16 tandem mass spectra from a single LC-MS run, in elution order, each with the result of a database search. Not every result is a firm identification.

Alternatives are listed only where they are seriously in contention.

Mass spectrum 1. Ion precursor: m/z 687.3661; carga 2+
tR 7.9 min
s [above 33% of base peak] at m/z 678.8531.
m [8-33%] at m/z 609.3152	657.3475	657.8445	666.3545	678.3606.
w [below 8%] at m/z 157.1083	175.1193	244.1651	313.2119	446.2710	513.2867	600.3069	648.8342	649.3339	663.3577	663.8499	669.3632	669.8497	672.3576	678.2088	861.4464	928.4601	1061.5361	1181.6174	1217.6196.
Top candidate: RRAEQASELASR
Confidence: good, 90%
Peaks accounted for:
157.1083  y1-H2O
175.1193  y1
313.2119  b2
446.2710  y4
513.2867  b4
600.3069  b11 2+
609.3152  y11 2+
678.3606  p-H2O 2+
678.8531  p-NH3 2+
861.4464  y8
928.4601  b8
1061.5361  y10
1181.6174  b11-H2O
1217.6196  y11

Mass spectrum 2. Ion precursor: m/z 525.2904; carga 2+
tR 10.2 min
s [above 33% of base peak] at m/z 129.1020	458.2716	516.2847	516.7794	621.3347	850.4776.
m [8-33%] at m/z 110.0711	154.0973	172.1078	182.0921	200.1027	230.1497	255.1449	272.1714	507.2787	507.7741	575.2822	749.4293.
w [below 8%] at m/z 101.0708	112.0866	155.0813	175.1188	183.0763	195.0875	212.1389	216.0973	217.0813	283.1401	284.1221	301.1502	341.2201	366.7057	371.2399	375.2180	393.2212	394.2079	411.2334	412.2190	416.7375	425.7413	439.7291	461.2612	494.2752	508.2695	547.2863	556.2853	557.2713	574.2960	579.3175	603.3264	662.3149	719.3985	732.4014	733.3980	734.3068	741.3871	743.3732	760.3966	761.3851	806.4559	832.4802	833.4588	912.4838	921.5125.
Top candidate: QATKYSVPR
Confidence: firm, 99%
Peaks accounted for:
101.0708  a1
112.0866  imm R-NH3
172.1078  a2
175.1188  y1
182.0921  b2-H2O
183.0763  b2-NH3
200.1027  b2
212.1389  internal TK-H2O
230.1497  internal TK
255.1449  y2-NH3
272.1714  y2
283.1401  b3-H2O
284.1221  b3-NH3
301.1502  b3
366.7057  y6-NH3 2+
371.2399  y3
375.2180  y6 2+
411.2334  b4-H2O
412.2190  b4-NH3
416.7375  y7-H2O 2+
425.7413  y7 2+
458.2716  y4
461.2612  y8 2+
516.2847  p-H2O 2+
516.7794  p-NH3 2+
574.2960  b5-H2O
575.2822  b5-NH3
603.3264  y5-H2O
621.3347  y5
662.3149  b6-NH3
732.4014  y6-NH3
749.4293  y6
760.3966  b7-H2O
761.3851  b7-NH3
850.4776  y7
921.5125  y8

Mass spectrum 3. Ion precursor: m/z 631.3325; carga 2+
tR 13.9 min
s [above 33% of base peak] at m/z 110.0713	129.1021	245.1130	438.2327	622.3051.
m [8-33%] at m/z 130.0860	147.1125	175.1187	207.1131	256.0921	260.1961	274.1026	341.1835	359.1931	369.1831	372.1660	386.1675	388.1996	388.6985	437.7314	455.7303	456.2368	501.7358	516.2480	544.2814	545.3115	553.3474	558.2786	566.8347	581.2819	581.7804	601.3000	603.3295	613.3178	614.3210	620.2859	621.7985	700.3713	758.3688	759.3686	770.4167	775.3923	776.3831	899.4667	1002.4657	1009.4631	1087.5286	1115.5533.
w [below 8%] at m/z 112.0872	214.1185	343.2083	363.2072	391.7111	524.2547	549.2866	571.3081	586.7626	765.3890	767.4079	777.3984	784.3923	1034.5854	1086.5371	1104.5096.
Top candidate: GDRAKLEECLK
Confidence: good, 90%
Peaks accounted for:
112.0872  imm R-NH3
129.1021  y1-H2O
130.0860  y1-NH3
147.1125  y1
260.1961  y2
363.2072  y3
501.7358  b9 2+
545.3115  y9 2+
558.2786  b10 2+
770.4167  b7
899.4667  b8
1002.4657  b9
1115.5533  b10

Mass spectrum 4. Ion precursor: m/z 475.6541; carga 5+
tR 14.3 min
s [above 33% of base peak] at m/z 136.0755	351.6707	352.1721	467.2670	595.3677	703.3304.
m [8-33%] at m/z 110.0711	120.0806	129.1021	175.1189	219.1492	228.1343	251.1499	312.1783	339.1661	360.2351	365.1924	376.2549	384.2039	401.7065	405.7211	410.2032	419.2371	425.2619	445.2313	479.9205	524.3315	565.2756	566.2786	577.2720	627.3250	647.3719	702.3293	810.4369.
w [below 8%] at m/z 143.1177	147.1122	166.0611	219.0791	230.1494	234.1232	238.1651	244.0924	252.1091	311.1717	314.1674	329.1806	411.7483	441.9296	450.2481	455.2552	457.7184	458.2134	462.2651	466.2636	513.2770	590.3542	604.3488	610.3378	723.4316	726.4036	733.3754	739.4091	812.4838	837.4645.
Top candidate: LHNPDYGKKPSEVVYGDVTKK
Confidence: firm, 99%
Peaks accounted for:
110.0711  imm H
129.1021  y1-H2O
136.0755  imm Y
147.1122  y1
238.1651  y4 2+
251.1499  b2
365.1924  b3
376.2549  y3
384.2039  b10 3+
405.7211  y7 2+
455.2552  y8 2+
577.2720  b5
590.3542  y5
647.3719  y6
733.3754  b13 2+
810.4369  y7
Likely interfering peptide: EGGLAVIHR [z=2] - y1 175.1189, b3 244.0924, y2 312.1783, y3 425.2619, y4 524.3315, y5 595.3677

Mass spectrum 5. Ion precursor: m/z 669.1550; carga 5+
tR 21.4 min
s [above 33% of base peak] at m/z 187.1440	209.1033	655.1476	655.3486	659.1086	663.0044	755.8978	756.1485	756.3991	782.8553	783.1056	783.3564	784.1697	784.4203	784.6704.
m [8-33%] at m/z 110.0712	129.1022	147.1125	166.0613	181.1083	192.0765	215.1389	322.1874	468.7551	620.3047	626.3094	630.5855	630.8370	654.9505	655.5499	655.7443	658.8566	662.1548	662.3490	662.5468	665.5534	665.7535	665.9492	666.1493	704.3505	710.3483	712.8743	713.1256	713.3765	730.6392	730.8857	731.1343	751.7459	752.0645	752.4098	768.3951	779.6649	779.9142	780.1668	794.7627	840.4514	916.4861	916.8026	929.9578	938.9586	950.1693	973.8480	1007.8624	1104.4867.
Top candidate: AHLTATDLHEHRLPTLKENLDRQGSSFVR
Confidence: good, 90%
Peaks accounted for:
110.0712  imm H
181.1083  a2
209.1033  b2
322.1874  b3
468.7551  y8 2+
654.9505  y28 5+
655.1476  y28 5+ M+1
655.3486  y28 5+ M+2
655.5499  y28 5+ M+3
665.5534  p-H2O 5+
665.7535  p-NH3 5+
665.9492  p-NH3 5+ M+1
666.1493  p-NH3 5+ M+2
704.3505  y12 2+
710.3483  b7
751.7459  y19 3+
768.3951  y13 2+
794.7627  y20 3+
840.4514  y21 3+
916.4861  b24 3+
950.1693  y24 3+
973.8480  y25 3+

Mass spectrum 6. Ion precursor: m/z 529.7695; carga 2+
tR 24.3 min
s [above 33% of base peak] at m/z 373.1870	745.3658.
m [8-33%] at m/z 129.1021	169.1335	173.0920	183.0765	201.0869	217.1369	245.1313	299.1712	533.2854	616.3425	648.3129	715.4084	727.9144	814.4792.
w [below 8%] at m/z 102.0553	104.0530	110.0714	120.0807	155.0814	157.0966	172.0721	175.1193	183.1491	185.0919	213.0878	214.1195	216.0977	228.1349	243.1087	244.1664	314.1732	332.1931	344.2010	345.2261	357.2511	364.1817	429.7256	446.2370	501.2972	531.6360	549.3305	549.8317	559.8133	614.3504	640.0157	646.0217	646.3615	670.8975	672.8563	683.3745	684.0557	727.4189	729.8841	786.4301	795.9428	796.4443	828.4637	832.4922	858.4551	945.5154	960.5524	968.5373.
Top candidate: EALPDGMGIR
Confidence: firm, 99%
Peaks accounted for:
102.0553  a1
104.0530  imm M
173.0920  a2
175.1193  y1
183.0765  b2-H2O
185.0919  internal PD-CO
201.0869  b2
213.0878  internal PD
314.1732  b3
345.2261  y3
364.1817  y7-H2O 2+
373.1870  y7 2+
429.7256  y8 2+
533.2854  y5
648.3129  y6
745.3658  y7
858.4551  y8
Likely interfering peptide: VGANYVVLPK [z=2] - b2 157.0966, b3 228.1349, y2 244.1664, y3 357.2511, y7 832.4922, y9 960.5524

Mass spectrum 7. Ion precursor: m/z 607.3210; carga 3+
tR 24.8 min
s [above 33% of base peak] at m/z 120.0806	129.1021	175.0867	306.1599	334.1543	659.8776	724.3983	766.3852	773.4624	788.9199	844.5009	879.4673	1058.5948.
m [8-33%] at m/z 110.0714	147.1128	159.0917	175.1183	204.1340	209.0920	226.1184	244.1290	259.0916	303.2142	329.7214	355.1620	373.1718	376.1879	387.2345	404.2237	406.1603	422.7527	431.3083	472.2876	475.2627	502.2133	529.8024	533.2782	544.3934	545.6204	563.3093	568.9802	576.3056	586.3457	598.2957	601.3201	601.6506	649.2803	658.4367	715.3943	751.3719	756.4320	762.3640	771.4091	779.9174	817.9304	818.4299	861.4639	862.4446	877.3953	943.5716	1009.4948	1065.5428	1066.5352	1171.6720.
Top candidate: DKEEFLDVADNLKKR
Confidence: firm, 99%
Peaks accounted for:
120.0806  imm F
175.1183  y1
226.1184  b2-H2O
244.1290  b2
259.0916  internal EE
303.2142  y2
329.7214  y5 2+
355.1620  b3-H2O
373.1718  b3
376.1879  internal FLD
387.2345  y6 2+
406.1603  internal EEF
422.7527  y7 2+
431.3083  y3
472.2876  y8 2+
502.2133  b4
529.8024  y9 2+
544.3934  y4
568.9802  y14 3+
586.3457  y10 2+
601.3201  p-H2O 3+
601.6506  p-NH3 3+
649.2803  b5
658.4367  y5
659.8776  y11 2+
715.3943  y12-H2O 2+
724.3983  y12 2+
756.4320  y6-NH3
762.3640  b6
773.4624  y6
779.9174  y13-H2O 2+
788.9199  y13 2+
844.5009  y7
877.3953  b7
943.5716  y8
1058.5948  y9
1171.6720  y10
Likely interfering peptide: FWLYRNEGK [z=2] - y1 147.1128, y2 204.1340, b2 334.1543, y6 766.3852, y7 879.4673, b7 1009.4948, y8 1065.5428

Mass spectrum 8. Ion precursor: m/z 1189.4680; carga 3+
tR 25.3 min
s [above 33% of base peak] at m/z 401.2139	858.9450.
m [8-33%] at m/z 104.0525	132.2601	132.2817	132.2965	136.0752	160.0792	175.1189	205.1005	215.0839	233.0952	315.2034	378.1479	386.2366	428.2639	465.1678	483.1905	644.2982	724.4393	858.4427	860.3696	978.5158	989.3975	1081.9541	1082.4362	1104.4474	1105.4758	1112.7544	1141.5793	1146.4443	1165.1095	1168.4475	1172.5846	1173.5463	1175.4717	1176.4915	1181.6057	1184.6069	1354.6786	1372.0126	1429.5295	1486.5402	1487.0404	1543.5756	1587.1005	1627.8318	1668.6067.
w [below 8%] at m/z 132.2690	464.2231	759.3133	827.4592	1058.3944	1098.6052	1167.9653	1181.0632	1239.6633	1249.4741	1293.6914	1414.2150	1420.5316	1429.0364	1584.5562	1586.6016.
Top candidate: MTYSLDDDEYGDHTEKDMNMADETDGADPER
Confidence: good, 90%
Peaks accounted for:
104.0525  imm M
136.0752  imm Y
175.1189  y1
205.1005  a2
215.0839  b2-H2O
233.0952  b2
378.1479  b3-H2O
401.2139  y3
483.1905  b4
644.2982  y6
759.3133  y7
860.3696  y8
1104.4474  y10
1175.4717  y11

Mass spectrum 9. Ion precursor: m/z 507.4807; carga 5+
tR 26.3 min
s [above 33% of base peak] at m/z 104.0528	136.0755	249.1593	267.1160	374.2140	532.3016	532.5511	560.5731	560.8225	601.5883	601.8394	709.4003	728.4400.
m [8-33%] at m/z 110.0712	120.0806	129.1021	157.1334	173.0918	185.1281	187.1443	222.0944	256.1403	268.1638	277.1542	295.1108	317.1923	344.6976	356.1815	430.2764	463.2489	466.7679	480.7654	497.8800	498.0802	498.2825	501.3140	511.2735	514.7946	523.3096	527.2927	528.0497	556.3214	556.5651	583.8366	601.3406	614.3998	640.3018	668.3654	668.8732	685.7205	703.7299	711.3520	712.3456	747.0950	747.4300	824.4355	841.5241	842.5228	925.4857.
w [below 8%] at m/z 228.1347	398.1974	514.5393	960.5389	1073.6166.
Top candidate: MYLASQRKEFILKTLAEHGAAR
Confidence: firm, 99%
Peaks accounted for:
104.0528  imm M
110.0712  imm H
120.0806  imm F
136.0755  imm Y
157.1334  internal LA-CO
185.1281  internal LA
249.1593  internal YL-CO
256.1403  y5 2+
267.1160  a2
277.1542  internal YL
295.1108  b2
317.1923  y3
356.1815  y7 2+
374.2140  y4
463.2489  y9 2+
511.2735  y5
527.2927  y10 2+
583.8366  y11 2+
685.7205  y18 3+
709.4003  y19 3+
711.3520  y7
747.0950  y20 3+
747.4300  y20 3+ M+1
824.4355  y8
925.4857  y9
Likely interfering peptide: ATINLALAAR [z=2] - b2 173.0918, y4 430.2764, y5 501.3140, y6 614.3998, y7 728.4400, y8 841.5241

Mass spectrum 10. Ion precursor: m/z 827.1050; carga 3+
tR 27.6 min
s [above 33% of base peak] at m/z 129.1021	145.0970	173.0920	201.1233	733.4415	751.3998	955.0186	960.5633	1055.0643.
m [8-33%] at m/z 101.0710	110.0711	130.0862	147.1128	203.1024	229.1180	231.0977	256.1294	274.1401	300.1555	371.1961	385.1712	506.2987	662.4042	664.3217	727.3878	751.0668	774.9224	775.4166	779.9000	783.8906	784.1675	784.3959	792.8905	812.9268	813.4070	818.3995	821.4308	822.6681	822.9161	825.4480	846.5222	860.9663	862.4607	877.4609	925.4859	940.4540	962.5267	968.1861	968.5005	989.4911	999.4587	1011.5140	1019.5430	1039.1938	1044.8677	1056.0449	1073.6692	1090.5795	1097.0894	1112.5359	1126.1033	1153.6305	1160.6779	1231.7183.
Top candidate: DIAAAEGKVNVQINGTWHRFPR
Confidence: good, 90%
Peaks accounted for:
101.0710  imm Q
110.0711  imm H
201.1233  a2
229.1180  b2
300.1555  b3
371.1961  b4
727.3878  y19 3+
751.0668  y20 3+
751.3998  y20 3+ M+1
812.9268  y13 2+
821.4308  p-NH3 3+
862.4607  y14 2+
955.0186  y16 2+
1019.5430  y17 2+
1055.0643  y18 2+
1090.5795  y19 2+
1126.1033  y20 2+

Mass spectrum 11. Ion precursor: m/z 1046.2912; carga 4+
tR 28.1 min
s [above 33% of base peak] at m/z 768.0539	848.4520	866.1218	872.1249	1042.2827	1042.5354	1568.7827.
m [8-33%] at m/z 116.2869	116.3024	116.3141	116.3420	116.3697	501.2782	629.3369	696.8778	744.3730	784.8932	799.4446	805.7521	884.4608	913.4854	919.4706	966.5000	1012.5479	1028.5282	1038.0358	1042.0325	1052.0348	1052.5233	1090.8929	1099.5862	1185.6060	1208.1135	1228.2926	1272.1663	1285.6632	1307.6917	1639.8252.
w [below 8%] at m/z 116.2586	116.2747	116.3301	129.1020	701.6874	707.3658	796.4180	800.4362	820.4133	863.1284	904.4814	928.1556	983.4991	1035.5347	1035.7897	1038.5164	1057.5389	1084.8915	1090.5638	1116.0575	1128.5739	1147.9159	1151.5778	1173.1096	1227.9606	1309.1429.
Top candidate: HRVTNWTLLRDQTTDAGHQALKAPADWSVNGIQPAGTR
Confidence: good, 90%
Peaks accounted for:
501.2782  y5
629.3369  y6
696.8778  b11 2+
701.6874  b18 3+
744.3730  b19 3+
768.0539  b20 3+
784.8932  y15 2+
799.4446  y8
805.7521  b21 3+
820.4133  y16 2+
848.4520  b22 3+
872.1249  b23 3+
884.4608  y17 2+
904.4814  b24 3+
913.4854  y9
919.4706  b15 2+
928.1556  b25 3+
966.5000  b26 3+
983.4991  b17 2+
1012.5479  y10
1028.5282  b27 3+
1042.0325  p-NH3 4+
1042.2827  p-NH3 4+ M+1
1042.5354  p-NH3 4+ M+2
1052.0348  b18 2+
1057.5389  b28 3+
1090.5638  b29 3+
1090.8929  b29 3+ M+1
1099.5862  y11
1116.0575  b19 2+
1128.5739  b30 3+
1151.5778  b20 2+
1173.1096  y23 2+
1208.1135  b21 2+
1227.9606  b33 3+
1228.2926  b33 3+ M+1
1272.1663  b22 2+
1285.6632  y12
1307.6917  b23 2+
1568.7827  y15
1639.8252  y16

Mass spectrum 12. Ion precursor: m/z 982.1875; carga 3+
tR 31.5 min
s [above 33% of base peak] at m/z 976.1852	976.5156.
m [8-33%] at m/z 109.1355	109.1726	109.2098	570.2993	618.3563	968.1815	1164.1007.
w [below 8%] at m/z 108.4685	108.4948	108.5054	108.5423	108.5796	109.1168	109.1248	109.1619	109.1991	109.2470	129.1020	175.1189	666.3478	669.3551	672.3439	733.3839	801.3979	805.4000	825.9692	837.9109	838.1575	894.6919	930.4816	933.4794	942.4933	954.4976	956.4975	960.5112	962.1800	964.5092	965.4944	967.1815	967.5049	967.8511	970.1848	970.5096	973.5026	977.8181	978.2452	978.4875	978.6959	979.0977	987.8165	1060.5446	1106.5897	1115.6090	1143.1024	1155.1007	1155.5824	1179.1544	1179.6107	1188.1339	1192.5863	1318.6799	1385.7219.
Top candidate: NARLDRVPYMLVLGQREAEDGTVSVR
Confidence: good, 90%
Peaks accounted for:
175.1189  y1
570.2993  b5
618.3563  y6
733.3839  y7
930.4816  y17 2+
976.1852  p-H2O 3+
976.5156  p-NH3 3+
1060.5446  y19 2+
1106.5897  b19 2+
1155.1007  b20-H2O 2+
1155.5824  b20-NH3 2+
1164.1007  b20 2+
1179.6107  y21-NH3 2+
1188.1339  y21 2+
1385.7219  b25 2+

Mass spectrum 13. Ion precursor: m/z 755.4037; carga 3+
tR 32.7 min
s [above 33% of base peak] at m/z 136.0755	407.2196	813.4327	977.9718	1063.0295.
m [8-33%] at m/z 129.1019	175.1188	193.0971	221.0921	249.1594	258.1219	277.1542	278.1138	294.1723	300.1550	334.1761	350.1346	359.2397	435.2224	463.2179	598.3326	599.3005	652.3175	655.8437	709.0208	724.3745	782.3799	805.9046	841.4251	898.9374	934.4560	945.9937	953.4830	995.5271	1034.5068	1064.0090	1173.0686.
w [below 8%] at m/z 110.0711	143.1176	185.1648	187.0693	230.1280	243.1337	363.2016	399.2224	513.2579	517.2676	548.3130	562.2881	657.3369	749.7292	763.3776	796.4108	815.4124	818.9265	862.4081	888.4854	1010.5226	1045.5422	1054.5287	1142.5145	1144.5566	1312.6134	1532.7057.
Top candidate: AWVDSGRVLLYRYNPDLAR
Confidence: tentative, 60%
Other candidates: something unlisted [tentative, 40%]
Peaks accounted for:
136.0755  imm Y
175.1188  y1
230.1280  a2
258.1219  b2
300.1550  internal DLA
334.1761  y6-H2O 2+
359.2397  y3
749.7292  p-NH3 3+
888.4854  y15-NH3 2+
945.9937  y16-NH3 2+
953.4830  b16 2+
995.5271  y17-NH3 2+
1045.5422  b18 2+

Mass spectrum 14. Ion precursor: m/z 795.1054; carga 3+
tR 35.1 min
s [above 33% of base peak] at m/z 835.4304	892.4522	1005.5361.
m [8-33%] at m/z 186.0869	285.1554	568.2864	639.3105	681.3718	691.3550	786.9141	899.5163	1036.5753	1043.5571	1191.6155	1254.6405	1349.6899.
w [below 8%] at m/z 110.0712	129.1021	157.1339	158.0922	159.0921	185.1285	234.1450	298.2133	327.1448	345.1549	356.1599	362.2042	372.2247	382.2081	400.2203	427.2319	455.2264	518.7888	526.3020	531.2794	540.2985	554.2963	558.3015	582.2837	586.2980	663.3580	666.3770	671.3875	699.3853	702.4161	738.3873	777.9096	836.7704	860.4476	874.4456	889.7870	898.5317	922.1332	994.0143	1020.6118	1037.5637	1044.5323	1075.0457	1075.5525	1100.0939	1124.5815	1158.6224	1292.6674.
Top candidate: ALIVSYLKAHEMEPVLVSEVR
Confidence: good, 90%
Peaks accounted for:
110.0712  imm H
157.1339  a2
158.0922  y1-NH3
185.1285  b2
298.2133  b3
702.4161  y6
860.4476  y15-NH3 2+
898.5317  y8
994.0143  y17 2+
1043.5571  y18 2+
1100.0939  y19 2+
1158.6224  y10
Likely interfering peptide: AGIGTWLGPVGGYGASK [z=2] - y2 234.1450, y4 362.2042, b5 400.2203, b6 586.2980, y7 639.3105, b7 699.3853, y9 835.4304, y10 892.4522, y11 1005.5361, y12 1191.6155, y13 1292.6674, y14 1349.6899

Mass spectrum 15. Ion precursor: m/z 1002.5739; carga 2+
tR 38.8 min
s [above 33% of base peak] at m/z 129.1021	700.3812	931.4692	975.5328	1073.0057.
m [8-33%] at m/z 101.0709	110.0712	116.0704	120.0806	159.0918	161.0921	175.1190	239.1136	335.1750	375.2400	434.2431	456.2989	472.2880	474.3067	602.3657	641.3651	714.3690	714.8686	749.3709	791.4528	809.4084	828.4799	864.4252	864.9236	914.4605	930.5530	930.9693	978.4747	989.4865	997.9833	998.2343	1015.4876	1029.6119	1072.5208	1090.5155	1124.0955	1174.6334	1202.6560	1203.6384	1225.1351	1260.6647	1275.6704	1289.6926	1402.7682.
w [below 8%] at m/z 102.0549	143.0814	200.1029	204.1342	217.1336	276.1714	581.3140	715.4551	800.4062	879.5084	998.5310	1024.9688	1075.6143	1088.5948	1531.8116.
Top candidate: VFKVQISGAVPSPLFVMGK
Confidence: firm, 99%
Peaks accounted for:
101.0709  imm Q
120.0806  imm F
129.1021  y1-H2O
204.1342  y2
335.1750  y3
375.2400  b3
434.2431  y4
456.2989  b4-H2O
474.3067  b4
581.3140  y5
602.3657  b5
641.3651  internal PSPLFV
715.4551  b6
791.4528  y7
879.5084  y17 2+
930.5530  b9
975.5328  y9
1029.6119  b10
1202.6560  y12
1289.6926  y13
1402.7682  y14

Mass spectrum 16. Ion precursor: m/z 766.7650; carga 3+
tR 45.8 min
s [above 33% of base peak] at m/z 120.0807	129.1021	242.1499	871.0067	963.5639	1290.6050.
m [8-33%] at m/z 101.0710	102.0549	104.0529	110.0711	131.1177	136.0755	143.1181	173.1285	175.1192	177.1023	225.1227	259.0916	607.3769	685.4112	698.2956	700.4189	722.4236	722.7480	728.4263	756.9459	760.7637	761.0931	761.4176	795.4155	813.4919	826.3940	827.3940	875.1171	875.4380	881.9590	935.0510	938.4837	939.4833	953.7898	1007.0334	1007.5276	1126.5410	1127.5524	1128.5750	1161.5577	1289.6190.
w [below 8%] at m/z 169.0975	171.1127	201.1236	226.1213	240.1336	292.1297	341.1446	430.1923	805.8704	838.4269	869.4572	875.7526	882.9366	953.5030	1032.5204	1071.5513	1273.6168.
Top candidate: DEKGKDILADVELLRLAFPR
Confidence: good, 90%
Peaks accounted for:
102.0549  imm E
120.0807  imm F
175.1192  y1
430.1923  b4
607.3769  y10 2+
685.4112  y18 3+
728.4263  y19 3+
756.9459  y13 2+
760.7637  p-H2O 3+
761.0931  p-NH3 3+
761.4176  b14-H2O 2+
813.4919  y14 2+
871.0067  y15 2+
935.0510  y16 2+
953.5030  b9-NH3
963.5639  y17 2+

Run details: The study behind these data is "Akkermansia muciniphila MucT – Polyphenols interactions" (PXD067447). Sample from Akkermansia muciniphila ATCC BAA-835. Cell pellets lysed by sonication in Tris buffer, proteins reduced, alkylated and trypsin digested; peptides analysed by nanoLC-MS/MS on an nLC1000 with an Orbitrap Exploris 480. Protein cleavage by trypsin. Note that the data were acquired on Orbitrap Exploris 480 with HCD fragmentation.